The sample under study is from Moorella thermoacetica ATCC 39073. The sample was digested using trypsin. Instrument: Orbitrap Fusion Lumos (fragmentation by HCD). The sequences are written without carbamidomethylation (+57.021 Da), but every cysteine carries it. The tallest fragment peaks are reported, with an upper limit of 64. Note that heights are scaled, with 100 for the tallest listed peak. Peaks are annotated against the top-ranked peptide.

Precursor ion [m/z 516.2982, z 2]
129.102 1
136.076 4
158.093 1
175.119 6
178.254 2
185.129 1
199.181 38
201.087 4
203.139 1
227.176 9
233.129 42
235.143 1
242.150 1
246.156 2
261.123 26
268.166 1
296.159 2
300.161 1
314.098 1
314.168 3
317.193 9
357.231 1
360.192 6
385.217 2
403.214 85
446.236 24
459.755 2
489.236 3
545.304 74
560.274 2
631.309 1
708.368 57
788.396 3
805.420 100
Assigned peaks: 136.076 is Imm-Y, 158.093 is y1-NH3, 175.119 is y1, 199.181 is a2, 201.087 is internal EA, 227.176 is b2, 233.129 is internal PY-CO, 246.156 is y2, 261.123 is internal PY, 317.193 is y3, 360.192 is internal PYV, 403.214 is y7^2+, 446.236 is y4, 459.755 is y8^2+, 489.236 is internal PYVE, 545.304 is y5, 560.274 is internal PYVEA, 631.309 is internal PYVEAA, 708.368 is y6, 788.396 is y7-NH3, 805.420 is y7
First choice: LLPYVEAAR
Posterior probability: 99%
Alternatives: n/a
Precursor error: +0.7 ppm | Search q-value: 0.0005 | Measured neutral mass: 1030.582 Da